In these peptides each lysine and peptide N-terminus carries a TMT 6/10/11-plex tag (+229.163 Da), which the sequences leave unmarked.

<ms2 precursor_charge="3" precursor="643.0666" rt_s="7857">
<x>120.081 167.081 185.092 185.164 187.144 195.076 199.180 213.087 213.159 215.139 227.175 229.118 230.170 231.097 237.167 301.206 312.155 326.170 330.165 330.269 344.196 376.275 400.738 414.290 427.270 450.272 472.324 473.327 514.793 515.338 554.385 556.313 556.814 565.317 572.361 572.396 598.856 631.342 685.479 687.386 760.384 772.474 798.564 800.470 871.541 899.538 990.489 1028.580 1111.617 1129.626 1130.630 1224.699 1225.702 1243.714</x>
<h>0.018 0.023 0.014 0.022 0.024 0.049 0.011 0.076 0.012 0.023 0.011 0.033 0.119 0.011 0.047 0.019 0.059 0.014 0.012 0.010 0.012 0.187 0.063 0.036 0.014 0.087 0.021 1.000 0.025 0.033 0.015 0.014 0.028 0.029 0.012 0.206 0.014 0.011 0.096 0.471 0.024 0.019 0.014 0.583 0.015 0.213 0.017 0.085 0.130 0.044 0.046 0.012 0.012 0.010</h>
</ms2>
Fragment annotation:
185.164 → internal-LV-CO
187.144 → internal-LT-CO
199.180 → internal-LI-CO
213.087 → internal-ET-H2O
213.159 → internal-LV
215.139 → internal-LT
227.175 → internal-LI
229.118 → internal-DL
230.170 → tag ion
231.097 → internal-ET
237.167 → y2^2+
301.206 → b1
312.155 → internal-VET-H2O
330.165 → internal-VET
376.275 → y1
414.290 → b2
473.327 → y2
515.338 → b3
554.385 → y3-H2O
572.361 → b4
572.396 → y3
685.479 → y4
687.386 → b5
772.474 → a6
798.564 → y5
800.470 → b6
871.541 → a7
899.538 → b7
1028.580 → b8
1111.617 → b9-H2O
1129.626 → b9
1130.630 → b9 13C
1224.699 → b10-H2O
1225.702 → b10-H2O 13C
Top hit: ALTGDLVETLIVPK [firm]
Molecular formula: C83[13C]8H157N17[15N]2O25; Mass error: -1.4 ppm; Share of listed intensity explained: 88%; Cleavages seen: 13 of 13; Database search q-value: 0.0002; From protein: RE64534p (Dmel\CG10208, Q9VCH7); Species: Drosophila melanogaster; Residues the ladder does not order: none

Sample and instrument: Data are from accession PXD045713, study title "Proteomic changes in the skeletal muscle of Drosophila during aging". The sample was taken from Drosophila melanogaster. Conditions of this sample: run type: fraction series; strain: w1118; material: thorax (skeletal muscle), male; mixed conditions: age 1 week and 8 weeks; fraction: 1. The sample was digested using trypsin. Mass spectrometer Orbitrap Fusion, fragmentation HCD.